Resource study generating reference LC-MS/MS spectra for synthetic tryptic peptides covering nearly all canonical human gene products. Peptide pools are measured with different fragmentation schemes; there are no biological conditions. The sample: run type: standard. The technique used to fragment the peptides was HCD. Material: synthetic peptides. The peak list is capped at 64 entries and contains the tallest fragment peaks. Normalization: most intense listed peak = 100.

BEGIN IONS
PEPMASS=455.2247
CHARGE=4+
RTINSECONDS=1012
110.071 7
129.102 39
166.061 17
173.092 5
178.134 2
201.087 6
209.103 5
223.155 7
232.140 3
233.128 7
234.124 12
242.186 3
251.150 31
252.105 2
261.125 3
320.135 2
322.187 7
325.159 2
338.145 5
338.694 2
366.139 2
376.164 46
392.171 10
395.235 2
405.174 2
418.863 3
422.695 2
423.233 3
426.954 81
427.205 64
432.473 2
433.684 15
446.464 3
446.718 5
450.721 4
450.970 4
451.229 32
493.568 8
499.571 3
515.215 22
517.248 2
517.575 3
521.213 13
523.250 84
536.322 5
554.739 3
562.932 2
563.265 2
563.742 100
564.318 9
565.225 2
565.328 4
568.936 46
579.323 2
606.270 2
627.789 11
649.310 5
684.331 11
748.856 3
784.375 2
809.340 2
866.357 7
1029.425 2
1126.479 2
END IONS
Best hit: IHAEIKPYGC[Carbamidomethyl]KEC[Carbamidomethyl]GR (confident, 99%)
Elemental formula: C77H124N24O23S2
Calculated mass: 1816.8713 Da
Precursor error: -0.9 ppm
Explained intensity: 86%
Bond coverage: 13 of 14
Matched peaks:
110.071: immonium H
173.092: int. AE-CO
201.087: int. AE
209.103: int. HA
223.155: a2
232.140: y2
233.128: int. PY-CO
242.186: int. IK
251.150: b2
252.105: y4-H2O(2+)
261.125: int. PY
320.135: int. HAE-H2O
322.187: b3
325.159: y5(2+)
338.145: int. HAE
376.164: y9(3+)
392.171: y3
395.235: b7(2+)
405.174: y6(2+)
418.863: y10(3+)
423.233: a4
426.954: y14(4+)
427.205: y14(4+)+i
433.684: y7(2+)
450.721: precursor-H2O(4+)
450.970: precursor-NH3(4+)
451.229: b4
499.571: y12(3+)
515.215: y8(2+)
521.213: y4
523.250: y13(3+)
536.322: a5
554.739: y9-H2O(2+)
563.742: y9(2+)
564.318: b5
568.936: y14(3+)
606.270: int. PYGC[Carbamidomethyl]K
627.789: y10(2+)
649.310: y5
684.331: y11(2+)
748.856: y12(2+)
784.375: y13(2+)
809.340: y6
866.357: y7
1029.425: y8
1126.479: y9